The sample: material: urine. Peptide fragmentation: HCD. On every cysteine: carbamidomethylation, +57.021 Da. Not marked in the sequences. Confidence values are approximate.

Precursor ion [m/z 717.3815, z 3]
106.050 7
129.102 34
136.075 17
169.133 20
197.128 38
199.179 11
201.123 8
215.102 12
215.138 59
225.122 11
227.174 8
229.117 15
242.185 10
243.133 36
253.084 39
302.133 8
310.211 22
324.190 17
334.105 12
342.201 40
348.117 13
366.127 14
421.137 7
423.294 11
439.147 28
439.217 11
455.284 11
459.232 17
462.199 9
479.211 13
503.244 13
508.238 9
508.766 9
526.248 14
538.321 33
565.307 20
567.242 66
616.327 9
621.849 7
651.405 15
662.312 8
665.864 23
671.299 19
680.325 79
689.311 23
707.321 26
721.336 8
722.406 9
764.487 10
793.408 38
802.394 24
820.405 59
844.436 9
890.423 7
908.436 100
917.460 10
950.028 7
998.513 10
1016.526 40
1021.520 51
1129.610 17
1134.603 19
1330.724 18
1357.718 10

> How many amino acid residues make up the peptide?
Residues: 19.

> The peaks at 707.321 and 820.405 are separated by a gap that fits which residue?
Difference 113.084, in line with leucine or isoleucine (L/I) (residue mass 113.084).

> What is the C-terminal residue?
Serine, S.

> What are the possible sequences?
EIVDSYLPVILDIIKGEM(ox)S
How sure: high, 99%
Runners-up: none

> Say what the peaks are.
106.050 = y(1), 253.084 = y(2), 439.147 = y(4), 567.242 = y(5), 680.325 = y(6), 793.408 = y(7), 908.436 = y(8), 1021.520 = y(9), 1134.603 = y(10), 1330.724 = y(12), 665.864 = y(12)++, 722.406 = y(13)++, 243.133 = b(2), 342.201 = b(3), 707.321 = b(6), 820.405 = b(7), 917.460 = b(8), 1016.526 = b(9), 1129.610 = b(10), 1357.718 = b(12), 421.137 = y(4)-H2O, 503.244 = y(5)-CH4SO, 616.327 = y(6)-CH4SO, 662.312 = y(6)-H2O, 844.436 = y(8)-CH4SO, 890.423 = y(8)-H2O, 225.122 = b(2)-H2O, 324.190 = b(3)-H2O, 439.217 = b(4)-H2O, 526.248 = b(5)-H2O, 689.311 = b(6)-H2O, 802.394 = b(7)-H2O, 998.513 = b(9)-H2O, 215.138 = a(2), 169.133 = PV-CO internal, 197.128 = PV internal, 199.179 = IL-CO internal, 201.123 = LD-CO internal, 215.102 = VD internal, 227.174 = IL internal, 229.117 = LD internal, 242.185 = IK internal, 302.133 = VDS internal, 310.211 = LPV internal, 334.105 = GEM(ox) internal, 348.117 = DSY-H2O internal, 366.127 = DSY internal, 423.294 = LPVI internal, 455.284 = ILDI internal, 462.199 = KGEM(ox) internal, 479.211 = DSYL internal, 538.321 = PVILD internal, 651.405 = PVILDI internal, 136.075 = Imm-Y

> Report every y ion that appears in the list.
y1, y2, y4, y5, y6, y7, y8, y9, y10, y12 and y13.

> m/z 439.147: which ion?
The ion y(4) gives the peak at m/z 439.147; it corresponds to the last 4 residues (GEMS), charge 1+.